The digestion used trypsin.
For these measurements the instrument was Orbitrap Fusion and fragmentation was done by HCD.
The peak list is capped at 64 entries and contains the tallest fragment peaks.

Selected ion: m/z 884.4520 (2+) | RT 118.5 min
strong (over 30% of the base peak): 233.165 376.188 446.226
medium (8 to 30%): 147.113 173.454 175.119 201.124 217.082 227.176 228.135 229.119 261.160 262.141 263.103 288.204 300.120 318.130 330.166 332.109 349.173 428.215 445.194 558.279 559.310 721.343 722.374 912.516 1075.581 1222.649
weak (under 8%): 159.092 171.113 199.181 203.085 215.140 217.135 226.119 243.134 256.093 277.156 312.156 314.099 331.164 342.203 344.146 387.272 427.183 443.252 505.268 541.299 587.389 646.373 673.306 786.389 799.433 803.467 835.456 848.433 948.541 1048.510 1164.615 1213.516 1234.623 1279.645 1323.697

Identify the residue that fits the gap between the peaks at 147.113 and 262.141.
The residue mass of aspartate (D) is 115.027, which matches the gap of 115.028.

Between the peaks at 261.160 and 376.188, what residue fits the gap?
The peaks are 115.028 apart, matching aspartate (D) with residue mass 115.027.

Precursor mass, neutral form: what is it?
1766.889 Da, i.e. (m/z − 1.00728) × 2.

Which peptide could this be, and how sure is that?
LFDIDTDLIYLPSDK - very likely, 90%

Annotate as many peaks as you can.
147.11 y_1
199.18 int. LI-28
201.12 int. DI-28
217.08 int. DT
227.18 int. LI
229.12 int. DI
233.17 a_2
261.16 b_2
262.14 y_2
263.10 int. FD
277.16 int. IY
300.12 int. PSD
312.16 int. IDT-18
314.10 int. DTD-18
330.17 int. IDT
331.16 y_3-18
332.11 int. DTD
342.20 int. DLI
344.15 int. DID
349.17 y_3
376.19 b_3
428.22 y_4-18
443.25 int. TDLI
445.19 int. DIDT
446.23 y_4
505.27 int. DLIY
541.30 y_5-18
559.31 y_5
722.37 y_6
835.46 y_7
948.54 y_8
1164.62 y_10
1279.65 y_11